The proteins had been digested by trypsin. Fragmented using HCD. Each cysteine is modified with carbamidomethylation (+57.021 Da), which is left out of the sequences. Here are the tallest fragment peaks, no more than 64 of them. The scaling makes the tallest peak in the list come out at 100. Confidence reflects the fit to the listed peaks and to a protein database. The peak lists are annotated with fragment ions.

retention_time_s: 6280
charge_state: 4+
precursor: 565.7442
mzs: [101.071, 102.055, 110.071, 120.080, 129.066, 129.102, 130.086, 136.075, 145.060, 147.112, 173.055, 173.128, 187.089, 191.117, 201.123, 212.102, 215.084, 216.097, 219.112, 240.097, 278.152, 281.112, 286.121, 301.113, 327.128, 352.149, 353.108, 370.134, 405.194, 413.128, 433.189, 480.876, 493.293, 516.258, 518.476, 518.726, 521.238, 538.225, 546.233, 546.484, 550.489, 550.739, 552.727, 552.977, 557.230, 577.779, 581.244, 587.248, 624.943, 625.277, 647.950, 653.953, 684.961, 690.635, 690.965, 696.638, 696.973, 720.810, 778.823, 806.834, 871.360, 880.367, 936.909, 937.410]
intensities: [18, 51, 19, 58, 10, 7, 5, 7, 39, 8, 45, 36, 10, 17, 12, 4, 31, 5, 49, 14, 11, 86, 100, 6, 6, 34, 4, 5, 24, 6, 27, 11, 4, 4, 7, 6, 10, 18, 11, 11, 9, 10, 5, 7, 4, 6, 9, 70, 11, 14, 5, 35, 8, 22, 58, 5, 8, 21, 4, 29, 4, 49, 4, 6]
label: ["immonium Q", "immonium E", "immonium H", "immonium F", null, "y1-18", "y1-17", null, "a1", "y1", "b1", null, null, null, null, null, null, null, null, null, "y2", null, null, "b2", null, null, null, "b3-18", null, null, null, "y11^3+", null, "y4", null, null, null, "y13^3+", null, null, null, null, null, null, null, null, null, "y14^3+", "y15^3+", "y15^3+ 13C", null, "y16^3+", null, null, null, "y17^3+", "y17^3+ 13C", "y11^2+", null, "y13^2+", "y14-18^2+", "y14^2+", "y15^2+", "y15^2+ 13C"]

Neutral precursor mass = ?
The calculation (m/z − 1.00728) × 4 returns 2258.948 Da.

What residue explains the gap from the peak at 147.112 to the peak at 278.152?
Delta = 131.040; match: methionine (M) (residue mass 131.040).

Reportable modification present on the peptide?
Yes; carbamylation on the N-terminus.

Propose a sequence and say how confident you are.
[+43.0058]-EQSIFGDHRDEEEETHMK (confidence 99%)

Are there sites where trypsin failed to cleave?
1, C-terminal to R9.

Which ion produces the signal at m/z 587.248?
The ion y14^3+ gives the peak at m/z 587.248; it corresponds to the last 14 residues (FGDHRDEEEETHMK), charge 3+.